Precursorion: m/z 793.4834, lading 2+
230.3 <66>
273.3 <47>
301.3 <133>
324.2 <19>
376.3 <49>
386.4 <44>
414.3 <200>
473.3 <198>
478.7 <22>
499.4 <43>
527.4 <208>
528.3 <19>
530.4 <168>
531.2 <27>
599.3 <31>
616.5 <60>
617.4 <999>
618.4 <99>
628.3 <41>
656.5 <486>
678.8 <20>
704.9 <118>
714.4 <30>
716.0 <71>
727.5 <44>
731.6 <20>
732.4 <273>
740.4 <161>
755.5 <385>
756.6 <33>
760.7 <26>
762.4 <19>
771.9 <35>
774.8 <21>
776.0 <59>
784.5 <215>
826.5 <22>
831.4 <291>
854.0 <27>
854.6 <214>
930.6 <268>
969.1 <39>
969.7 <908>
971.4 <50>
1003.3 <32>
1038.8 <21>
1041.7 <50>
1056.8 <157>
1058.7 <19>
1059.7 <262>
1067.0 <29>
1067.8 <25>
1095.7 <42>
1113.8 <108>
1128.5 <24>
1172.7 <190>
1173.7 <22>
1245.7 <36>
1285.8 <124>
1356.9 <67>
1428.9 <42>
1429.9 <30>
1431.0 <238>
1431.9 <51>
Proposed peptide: (tmt)-ALLEVVDSGPK(tmt), probability 99%
Modified residues: a TMT 6/10/11-plex tag on the N-terminus and a TMT 6/10/11-plex tag on K11
Formula: C66[13C]8H126N14[15N]2O21
Error: +1.9 ppm
Backbone bonds with an ion: 10 of 10
Protein match: Proteasome subunit alpha type (PAPYR_8417, A0ABQ8UFB7)
Organism: Paratrimastix pyriformis
Fragment assignments:
- 376.3: y(1) +K(tmt)
- 473.3: y(2) +P
- 530.4: y(3) +G
- 617.4: y(4) +S
- 732.4: y(5) +D
- 831.4: y(6) +V
- 930.6: y(7) +V
- 1059.7: y(8) +E
- 1172.7: y(9) +L
- 1285.8: y(10) +L
- 301.3: b(1) +(tmt)-A
- 414.3: b(2) +L
- 527.4: b(3) +L
- 656.5: b(4) +E
- 755.5: b(5) +V
- 854.6: b(6) +V
- 969.7: b(7) +D
- 1056.8: b(8) +S
- 1113.8: b(9) +G
- 599.3: y(4)-H2O
- 714.4: y(5)-H2O
- 1041.7: y(8)-H2O
- 1038.8: b(8)-H2O
- 1095.7: b(9)-H2O
- 273.3: a(1)
- 386.4: a(2)
- 499.4: a(3)
- 628.3: a(4)
- 727.5: a(5)
- 826.5: a(6)
- 784.5: prec-H2O(2+)
- 528.3: b(3) iso1
- 531.2: y(3) iso1
- 618.4: y(4) iso1
- 756.6: b(5) iso1
- 1173.7: y(9) iso1

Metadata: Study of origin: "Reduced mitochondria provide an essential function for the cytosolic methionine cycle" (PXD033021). The sample under study is from Paratrimastix pyriformis. Sample details: material: cells; tmt channels: differential centrifugation subcellular fractions (LOPIT). Protease: trypsin. How were the spectra acquired? On Orbitrap Fusion, using CID. MS2 resolution: low (0.5 m/z tolerance).